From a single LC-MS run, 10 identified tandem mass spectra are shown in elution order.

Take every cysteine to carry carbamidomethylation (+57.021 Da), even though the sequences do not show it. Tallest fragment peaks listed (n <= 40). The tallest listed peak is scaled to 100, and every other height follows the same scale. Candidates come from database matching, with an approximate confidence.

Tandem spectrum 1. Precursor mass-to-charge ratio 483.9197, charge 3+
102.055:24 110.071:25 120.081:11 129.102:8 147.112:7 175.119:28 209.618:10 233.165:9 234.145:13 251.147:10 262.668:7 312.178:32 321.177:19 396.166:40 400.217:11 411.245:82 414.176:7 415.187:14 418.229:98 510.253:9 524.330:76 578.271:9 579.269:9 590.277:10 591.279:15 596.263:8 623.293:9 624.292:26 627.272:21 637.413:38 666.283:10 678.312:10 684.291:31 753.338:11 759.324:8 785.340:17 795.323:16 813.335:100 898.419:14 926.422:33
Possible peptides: {"EREPDGELLVHR": "99%"}
Annotated peaks:
* 102.055 = a1
* 110.071 = imm(H)
* 175.119 = y1
* 262.668 = y4^2
* 312.178 = y2
* 411.245 = y3
* 524.330 = y4
* 627.272 = b5
* 637.413 = y5
* 666.283 = b6-H2O
* 684.291 = b6
* 785.340 = a7
* 795.323 = b7-H2O
* 813.335 = b7
* 898.419 = a8
* 926.422 = b8

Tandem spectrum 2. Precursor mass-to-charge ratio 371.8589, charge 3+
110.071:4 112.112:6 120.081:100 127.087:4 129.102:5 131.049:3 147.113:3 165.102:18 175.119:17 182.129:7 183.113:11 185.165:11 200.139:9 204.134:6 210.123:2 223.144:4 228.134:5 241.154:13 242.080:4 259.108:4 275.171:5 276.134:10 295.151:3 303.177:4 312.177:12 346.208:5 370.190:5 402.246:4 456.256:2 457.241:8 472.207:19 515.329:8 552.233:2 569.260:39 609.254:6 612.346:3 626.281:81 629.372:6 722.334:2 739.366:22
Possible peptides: {"FQVLGPCHR": "99%"}
Annotated peaks:
* 110.071 = imm(H)
* 120.081 = imm(F)
* 175.119 = y1
* 200.139 = internal-QV-CO
* 228.134 = internal-QV
* 259.108 = b2-NH3
* 276.134 = b2
* 295.151 = y2-NH3
* 312.177 = y2
* 370.190 = y6^2
* 472.207 = y3
* 552.233 = y4-NH3
* 569.260 = y4
* 609.254 = y5-NH3
* 626.281 = y5
* 722.334 = y6-NH3
* 739.366 = y6

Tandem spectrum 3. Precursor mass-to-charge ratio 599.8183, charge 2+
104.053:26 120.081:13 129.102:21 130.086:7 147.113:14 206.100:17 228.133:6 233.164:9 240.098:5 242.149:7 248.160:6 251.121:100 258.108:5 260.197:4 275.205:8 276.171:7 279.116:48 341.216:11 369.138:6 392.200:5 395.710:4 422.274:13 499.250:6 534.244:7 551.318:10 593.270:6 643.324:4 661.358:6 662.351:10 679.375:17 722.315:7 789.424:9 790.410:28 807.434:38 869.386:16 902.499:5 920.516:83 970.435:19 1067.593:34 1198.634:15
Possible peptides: {"MFIQQEFKK": "99%"}
Annotated peaks:
* 104.053 = imm(M)
* 120.081 = imm(F)
* 129.102 = y1-H2O
* 130.086 = y1-NH3
* 147.113 = y1
* 240.098 = internal-QE-H2O
* 242.149 = internal-IQ
* 251.121 = a2
* 258.108 = internal-QE
* 275.205 = y2
* 276.171 = internal-FK
* 279.116 = b2
* 392.200 = b3
* 395.710 = y6-NH3^2
* 422.274 = y3
* 499.250 = internal-IQQE
* 551.318 = y4
* 662.351 = y5-NH3
* 679.375 = y5
* 789.424 = y6-H2O
* 790.410 = y6-NH3
* 807.434 = y6
* 920.516 = y7
* 1067.593 = y8
* 1198.634 = parent

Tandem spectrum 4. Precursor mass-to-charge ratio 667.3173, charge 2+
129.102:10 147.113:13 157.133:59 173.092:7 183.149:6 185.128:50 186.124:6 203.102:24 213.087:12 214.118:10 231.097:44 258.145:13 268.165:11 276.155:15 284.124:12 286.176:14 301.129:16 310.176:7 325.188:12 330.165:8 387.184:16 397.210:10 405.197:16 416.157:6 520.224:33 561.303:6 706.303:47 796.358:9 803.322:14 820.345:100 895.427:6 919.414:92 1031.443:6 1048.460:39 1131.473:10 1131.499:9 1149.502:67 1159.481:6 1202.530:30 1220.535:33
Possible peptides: {"LATEVNWDEEK": "99%"}
Annotated peaks:
* 129.102 = y1-H2O
* 147.113 = y1
* 157.133 = a2
* 173.092 = internal-AT
* 185.128 = b2
* 186.124 = internal-VN-CO
* 203.102 = internal-TE-CO
* 213.087 = internal-TE-H2O
* 214.118 = internal-VN
* 231.097 = internal-TE
* 258.145 = y2-H2O
* 268.165 = b3-H2O
* 276.155 = y2
* 286.176 = b3
* 301.129 = internal-NW
* 330.165 = internal-TEV
* 387.184 = y3-H2O
* 397.210 = b4-H2O
* 405.197 = y3
* 416.157 = internal-NWD
* 520.224 = y4
* 706.303 = y5
* 803.322 = y6-NH3
* 820.345 = y6
* 919.414 = y7
* 1048.460 = y8
* 1131.499 = y9-H2O
* 1149.502 = y9
* 1202.530 = y10-H2O
* 1220.535 = y10

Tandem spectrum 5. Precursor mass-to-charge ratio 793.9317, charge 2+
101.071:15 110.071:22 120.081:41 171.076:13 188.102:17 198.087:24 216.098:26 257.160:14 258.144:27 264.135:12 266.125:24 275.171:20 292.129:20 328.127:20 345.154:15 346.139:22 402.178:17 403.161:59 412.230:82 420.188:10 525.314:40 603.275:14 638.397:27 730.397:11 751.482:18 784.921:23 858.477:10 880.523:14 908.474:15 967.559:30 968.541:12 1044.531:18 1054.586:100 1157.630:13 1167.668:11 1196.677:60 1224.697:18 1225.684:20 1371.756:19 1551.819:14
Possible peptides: {"QSFGLSSELLLHQK": "99%"}
Annotated peaks:
* 101.071 = a1
* 110.071 = imm(H)
* 120.081 = imm(F)
* 188.102 = a2
* 198.087 = b2-H2O
* 216.098 = b2
* 257.160 = y2-H2O
* 258.144 = y2-NH3
* 266.125 = internal-HQ
* 275.171 = y2
* 292.129 = internal-SFG
* 345.154 = b3-H2O
* 346.139 = b3-NH3
* 402.178 = b4-H2O
* 403.161 = b4-NH3
* 412.230 = y3
* 420.188 = b4
* 525.314 = y4
* 603.275 = b6-NH3
* 638.397 = y5
* 751.482 = y6
* 784.921 = parent-H2O^2
* 880.523 = y7
* 967.559 = y8
* 1044.531 = b10-H2O
* 1054.586 = y9
* 1157.630 = b11-H2O
* 1167.668 = y10
* 1224.697 = y11
* 1371.756 = y12

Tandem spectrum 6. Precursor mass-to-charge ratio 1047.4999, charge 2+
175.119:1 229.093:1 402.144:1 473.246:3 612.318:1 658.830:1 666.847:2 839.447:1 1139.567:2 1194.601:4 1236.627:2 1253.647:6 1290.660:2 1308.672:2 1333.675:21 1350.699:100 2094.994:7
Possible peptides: {"[Acetyl]-MNNLNDPPNWNIRPNSR": "90%"}
Annotated peaks:
* 175.119 = y1
* 229.093 = internal-NN
* 402.144 = b3
* 473.246 = y4
* 612.318 = y5-NH3
* 666.847 = y11-H2O^2
* 839.447 = y7-NH3
* 1139.567 = y9-NH3
* 1236.627 = y10-NH3
* 1253.647 = y10
* 1333.675 = y11-NH3
* 1350.699 = y11

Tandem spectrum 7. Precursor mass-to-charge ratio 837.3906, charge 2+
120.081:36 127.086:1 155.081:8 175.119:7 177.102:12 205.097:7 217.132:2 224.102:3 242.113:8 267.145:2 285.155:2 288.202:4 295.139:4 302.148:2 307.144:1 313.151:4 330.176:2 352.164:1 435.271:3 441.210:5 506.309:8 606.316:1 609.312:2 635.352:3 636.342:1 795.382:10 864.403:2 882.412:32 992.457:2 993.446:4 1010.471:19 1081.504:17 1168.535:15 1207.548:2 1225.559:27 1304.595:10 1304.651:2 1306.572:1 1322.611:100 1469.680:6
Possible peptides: {"GFFPGSAQSCEAFLR": "99%"}
Annotated peaks:
* 120.081 = imm(F)
* 127.086 = internal-PG-CO
* 155.081 = internal-PG
* 175.119 = y1
* 177.102 = a2
* 205.097 = b2
* 224.102 = internal-PGS-H2O
* 242.113 = internal-PGS
* 288.202 = y2
* 302.148 = internal-FPG
* 313.151 = internal-PGSA
* 352.164 = b3
* 435.271 = y3
* 441.210 = internal-PGSAQ
* 506.309 = y4
* 635.352 = y5
* 795.382 = y6
* 864.403 = y7-H2O
* 882.412 = y7
* 992.457 = y8-H2O
* 993.446 = y8-NH3
* 1010.471 = y8
* 1081.504 = y9
* 1168.535 = y10
* 1207.548 = y11-H2O
* 1225.559 = y11
* 1304.595 = y12-H2O
* 1322.611 = y12
* 1469.680 = y13

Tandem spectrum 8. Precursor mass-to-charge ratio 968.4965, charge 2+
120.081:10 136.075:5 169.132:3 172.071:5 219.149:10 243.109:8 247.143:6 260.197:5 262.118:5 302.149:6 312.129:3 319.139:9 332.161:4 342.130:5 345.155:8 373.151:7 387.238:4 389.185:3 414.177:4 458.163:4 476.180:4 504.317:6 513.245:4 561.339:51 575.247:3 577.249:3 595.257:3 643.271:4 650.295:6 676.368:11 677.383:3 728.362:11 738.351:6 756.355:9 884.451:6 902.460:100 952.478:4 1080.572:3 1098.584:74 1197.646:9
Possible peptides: {"VFNGASYVPVPEDGPFLK": "90%"}
Annotated peaks:
* 120.081 = imm(F)
* 136.075 = imm(Y)
* 172.071 = internal-NG
* 219.149 = a2
* 243.109 = internal-NGA
* 247.143 = b2
* 260.197 = y2
* 262.118 = internal-FN
* 302.149 = internal-GPF
* 319.139 = internal-FNG
* 342.130 = internal-PED
* 504.317 = y4
* 561.339 = y5
* 643.271 = internal-PEDGPF
* 676.368 = y6
* 884.451 = y8-H2O
* 902.460 = y8
* 1080.572 = y10-H2O
* 1098.584 = y10
* 1197.646 = y11

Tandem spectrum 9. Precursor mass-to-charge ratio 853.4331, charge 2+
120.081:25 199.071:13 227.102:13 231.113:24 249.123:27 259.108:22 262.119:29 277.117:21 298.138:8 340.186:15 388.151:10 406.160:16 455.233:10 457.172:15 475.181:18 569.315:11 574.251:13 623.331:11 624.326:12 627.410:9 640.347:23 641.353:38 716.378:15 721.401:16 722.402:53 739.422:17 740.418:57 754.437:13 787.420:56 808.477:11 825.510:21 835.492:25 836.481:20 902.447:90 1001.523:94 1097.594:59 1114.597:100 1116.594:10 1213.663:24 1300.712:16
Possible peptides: {"EFESVLVDAFSHVAR": "99%"}
Annotated peaks:
* 120.081 = imm(F)
* 249.123 = a2
* 259.108 = b2-H2O
* 277.117 = b2
* 388.151 = b3-H2O
* 406.160 = b3
* 475.181 = b4-H2O
* 569.315 = y5
* 574.251 = b5-H2O
* 716.378 = y6
* 787.420 = y7
* 902.447 = y8
* 1001.523 = y9
* 1114.597 = y10
* 1213.663 = y11
* 1300.712 = y12

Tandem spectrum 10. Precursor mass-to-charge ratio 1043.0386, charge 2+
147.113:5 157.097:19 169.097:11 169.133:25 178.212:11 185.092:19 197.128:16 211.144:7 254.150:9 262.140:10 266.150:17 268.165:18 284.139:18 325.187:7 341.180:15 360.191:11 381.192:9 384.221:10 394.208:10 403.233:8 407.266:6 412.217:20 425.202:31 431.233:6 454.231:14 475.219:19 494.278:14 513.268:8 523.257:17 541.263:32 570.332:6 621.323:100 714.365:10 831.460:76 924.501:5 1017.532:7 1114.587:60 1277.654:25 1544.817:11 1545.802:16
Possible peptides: {"SPVGAEPAVYPWPLPVYDK": "99%"}
Annotated peaks:
* 147.113 = y1
* 157.097 = a2
* 169.097 = internal-PA
* 169.133 = internal-PV-CO
* 185.092 = b2
* 197.128 = internal-PV
* 211.144 = internal-PL
* 254.150 = internal-PVG
* 262.140 = y2
* 266.150 = b3-H2O
* 268.165 = internal-PAV
* 284.139 = internal-PW
* 325.187 = internal-PVGA
* 341.180 = b4
* 360.191 = internal-VYP
* 381.192 = internal-PWP
* 384.221 = a5
* 394.208 = b5-H2O
* 407.266 = internal-PLPV
* 412.217 = b5
* 425.202 = y3
* 454.231 = internal-PVGAE
* 475.219 = internal-PVYD
* 494.278 = internal-PWPL
* 513.268 = a6
* 523.257 = b6-H2O
* 541.263 = b6
* 570.332 = internal-PLPVY
* 621.323 = y5
* 714.365 = internal-PAVYPW
* 831.460 = y7
* 1017.532 = y8
* 1114.587 = y9
* 1277.654 = y10
* 1544.817 = y13

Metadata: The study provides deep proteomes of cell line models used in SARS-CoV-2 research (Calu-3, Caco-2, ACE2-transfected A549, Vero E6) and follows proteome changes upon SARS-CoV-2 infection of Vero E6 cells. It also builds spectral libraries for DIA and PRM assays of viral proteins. Cell lysates digested, peptides fractionated into many fractions (possibly stable isotope labelled), analysed by LC-MS/MS on an Orbitrap Fusion Lumos; reanalysed with MaxQuant. The sample: material: cells. The protein sample was treated with trypsin for digestion. Acquisition was done on Orbitrap Fusion Lumos.